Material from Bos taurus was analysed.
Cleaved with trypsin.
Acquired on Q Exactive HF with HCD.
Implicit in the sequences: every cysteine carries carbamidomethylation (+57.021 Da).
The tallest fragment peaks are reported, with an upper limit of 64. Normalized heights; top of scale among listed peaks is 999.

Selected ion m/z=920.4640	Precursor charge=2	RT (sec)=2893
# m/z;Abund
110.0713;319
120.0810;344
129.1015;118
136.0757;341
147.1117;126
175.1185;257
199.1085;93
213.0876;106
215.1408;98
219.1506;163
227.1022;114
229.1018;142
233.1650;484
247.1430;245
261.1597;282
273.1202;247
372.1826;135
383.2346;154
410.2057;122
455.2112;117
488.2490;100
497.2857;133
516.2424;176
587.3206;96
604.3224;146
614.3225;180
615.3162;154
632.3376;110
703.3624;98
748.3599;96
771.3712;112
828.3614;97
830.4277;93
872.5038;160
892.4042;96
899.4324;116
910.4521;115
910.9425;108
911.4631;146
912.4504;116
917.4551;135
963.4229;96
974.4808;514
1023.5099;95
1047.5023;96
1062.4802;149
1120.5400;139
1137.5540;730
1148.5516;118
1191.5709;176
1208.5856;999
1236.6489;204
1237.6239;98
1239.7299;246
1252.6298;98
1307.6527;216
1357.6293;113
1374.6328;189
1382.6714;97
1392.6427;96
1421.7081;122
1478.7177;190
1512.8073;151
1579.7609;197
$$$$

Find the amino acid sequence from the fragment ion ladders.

With a charge of 2+, the precursor at m/z 920.4640 amounts to 1838.913 Da as a neutral molecule.

From the C-terminus, the y series, with water plus one proton (19.018) as its origin:
y1 147.1117: +128.0939 = K
y3 383.2346: +236.1229 = a gap (could be H + V, in either order)
y4 497.2857: +114.0511 = N
y6 830.4277: +333.1420 = a gap (could be F + W, in either order)
y7 917.4551: +87.0274 = S
y8 974.4808: +57.0257 = G
y9 1137.5540: +163.0732 = Y
y10 1208.5856: +71.0316 = A
y11 1307.6527: +99.0671 = V
y12 1421.7081: +114.0554 = N
y13 1478.7177: +57.0096 = G
y14 1579.7609: +101.0432 = T
From the final y ion to the whole peptide (MH+): 260.16 = a gap (could be F + L/I, in either order)

b ladder (N-terminus first), start = proton (1.007):
b2 261.1597: +260.1524 = a gap (could be F + L/I, in either order)
b? 632.3376: +371.1779 = an unresolved gap

These singly charged ions give only part of the sequence: {260.1524}TGNVAYGS{333.1420}N{236.1229}K.

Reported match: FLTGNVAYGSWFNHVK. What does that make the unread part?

260.1524 Da is FL, whose residues add up to 260.152.
333.1420 Da is WF, whose residues add up to 333.148.
236.1229 Da is HV, whose residues add up to 236.127.
Its calculated mass is 1838.910 Da, and the precursor gives 1838.913.

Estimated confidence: 0.99
Ion assignments: 110.0713 -> imm. H, 120.0810 -> imm. F, 129.1015 -> y1-18, 136.0757 -> imm. Y, 147.1117 -> y1, 215.1408 -> LT internal, 233.1650 -> a2, 261.1597 -> b2, 273.1202 -> TGN internal, 383.2346 -> y3, 497.2857 -> y4, 516.2424 -> b5-17, 614.3225 -> b6-18, 615.3162 -> b6-17, 632.3376 -> b6, 830.4277 -> y6, 911.4631 -> p-18^2, 917.4551 -> y7, 974.4808 -> y8, 1137.5540 -> y9, 1191.5709 -> y10-17, 1208.5856 -> y10, 1307.6527 -> y11, 1421.7081 -> y12, 1478.7177 -> y13, 1579.7609 -> y14